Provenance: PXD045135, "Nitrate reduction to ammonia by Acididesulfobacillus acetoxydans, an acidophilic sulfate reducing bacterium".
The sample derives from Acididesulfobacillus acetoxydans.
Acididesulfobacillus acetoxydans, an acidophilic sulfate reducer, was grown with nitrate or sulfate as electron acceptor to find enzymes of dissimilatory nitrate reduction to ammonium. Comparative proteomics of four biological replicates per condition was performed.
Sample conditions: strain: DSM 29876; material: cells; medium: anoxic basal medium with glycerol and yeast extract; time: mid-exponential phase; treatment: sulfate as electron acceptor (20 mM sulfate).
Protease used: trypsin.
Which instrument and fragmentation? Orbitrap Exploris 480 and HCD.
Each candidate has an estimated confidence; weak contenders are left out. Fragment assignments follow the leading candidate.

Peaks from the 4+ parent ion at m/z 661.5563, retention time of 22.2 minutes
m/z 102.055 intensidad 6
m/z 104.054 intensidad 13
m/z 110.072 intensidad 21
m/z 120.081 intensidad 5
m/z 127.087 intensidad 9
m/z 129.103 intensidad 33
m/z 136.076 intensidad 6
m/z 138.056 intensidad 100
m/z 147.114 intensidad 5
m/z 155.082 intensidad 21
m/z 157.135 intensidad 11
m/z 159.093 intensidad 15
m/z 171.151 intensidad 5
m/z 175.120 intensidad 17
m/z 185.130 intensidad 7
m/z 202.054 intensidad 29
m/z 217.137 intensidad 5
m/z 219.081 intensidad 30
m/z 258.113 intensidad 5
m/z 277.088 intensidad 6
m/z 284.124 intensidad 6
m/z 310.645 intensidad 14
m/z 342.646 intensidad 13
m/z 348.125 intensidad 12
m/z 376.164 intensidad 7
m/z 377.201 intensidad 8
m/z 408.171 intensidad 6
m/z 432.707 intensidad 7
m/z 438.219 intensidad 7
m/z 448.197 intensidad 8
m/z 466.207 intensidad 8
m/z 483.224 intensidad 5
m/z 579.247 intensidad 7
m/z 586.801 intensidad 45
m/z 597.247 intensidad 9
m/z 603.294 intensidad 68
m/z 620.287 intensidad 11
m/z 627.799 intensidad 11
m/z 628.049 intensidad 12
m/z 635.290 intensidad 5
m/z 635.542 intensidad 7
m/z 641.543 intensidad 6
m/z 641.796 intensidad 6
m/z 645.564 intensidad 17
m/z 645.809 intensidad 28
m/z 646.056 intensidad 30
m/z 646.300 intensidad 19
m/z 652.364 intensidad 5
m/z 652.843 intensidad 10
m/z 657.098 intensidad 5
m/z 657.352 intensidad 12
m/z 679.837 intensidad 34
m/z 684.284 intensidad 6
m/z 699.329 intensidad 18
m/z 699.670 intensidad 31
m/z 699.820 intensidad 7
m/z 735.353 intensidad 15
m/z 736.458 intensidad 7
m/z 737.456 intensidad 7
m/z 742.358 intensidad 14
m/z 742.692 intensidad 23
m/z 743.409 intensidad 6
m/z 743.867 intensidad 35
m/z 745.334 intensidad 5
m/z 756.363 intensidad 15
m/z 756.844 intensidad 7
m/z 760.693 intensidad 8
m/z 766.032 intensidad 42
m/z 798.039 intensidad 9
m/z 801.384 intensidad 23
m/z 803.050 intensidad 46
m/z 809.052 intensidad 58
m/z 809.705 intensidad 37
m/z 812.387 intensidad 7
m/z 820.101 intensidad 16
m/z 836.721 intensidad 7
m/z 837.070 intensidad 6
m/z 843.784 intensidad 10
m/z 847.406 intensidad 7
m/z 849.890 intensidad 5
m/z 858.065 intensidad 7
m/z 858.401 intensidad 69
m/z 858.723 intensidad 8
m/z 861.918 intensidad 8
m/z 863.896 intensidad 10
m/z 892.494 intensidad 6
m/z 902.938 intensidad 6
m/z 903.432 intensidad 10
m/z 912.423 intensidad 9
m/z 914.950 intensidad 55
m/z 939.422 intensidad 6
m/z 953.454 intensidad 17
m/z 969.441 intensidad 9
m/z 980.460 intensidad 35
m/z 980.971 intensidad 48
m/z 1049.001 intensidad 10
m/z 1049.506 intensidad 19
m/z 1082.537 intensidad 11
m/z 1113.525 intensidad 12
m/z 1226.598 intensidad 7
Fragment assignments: 102.06 E immonium, 104.05 M immonium, 110.07 H immonium, 155.08 b2-CH4SO, 159.09 W immonium, 175.12 y1, 219.08 b2, 258.11 int(EAG), 277.09 int(M[Oxidation]E), 284.12 b3-CH4SO, 342.65 b7++, 348.13 b3, 377.20 y3, 408.17 b8++, 483.22 b6-CH4SO, 579.25 b11++, 586.80 y10++, 603.29 y5, 620.29 b7-CH4SO, 679.84 y11++, 684.28 b7, 699.67 y17+++, 735.35 y12-NH3++, 742.36 y19+++, 742.69 y19+++ isotope, 743.87 y12++, 766.03 y20+++, 801.38 y13++, 809.05 y21+++, 849.89 y14-NH3++, 858.07 y22+++, 858.40 y14++, 914.95 y15++, 980.46 y16++, 980.97 y16++ isotope, 1049.00 y17++, 1049.51 y17++ isotope
Sequences that fit:
* AM[Oxidation]EAGAHMINDQWGLQRDPEMAR 99%
Modified residues: oxidation on M2
Formula: C109H171N35O36S3
Calculated monoisotopic mass: 2642.1788 Da
Precursor error: +6.5 ppm
Matched intensity: 52%
Protein: Dihydropteroate synthase (DEACI_0549, A0A8S0Y1S9)
Location: 232-254
Precursor neutral mass: 2642.196 Da